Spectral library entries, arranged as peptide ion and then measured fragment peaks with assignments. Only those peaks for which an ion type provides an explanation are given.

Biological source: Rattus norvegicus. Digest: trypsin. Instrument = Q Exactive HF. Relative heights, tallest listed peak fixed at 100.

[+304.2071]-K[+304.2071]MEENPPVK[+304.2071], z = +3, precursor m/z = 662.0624
305.215  21% whole tag
451.320  50% y1
647.442  46% y3
737.516  10% b1
744.494  100% y4
997.600  9% b3
1126.644  23% b4
1212.691  16% a5
1240.686  89% b5
1337.736  14% b6
Confidence: 0.99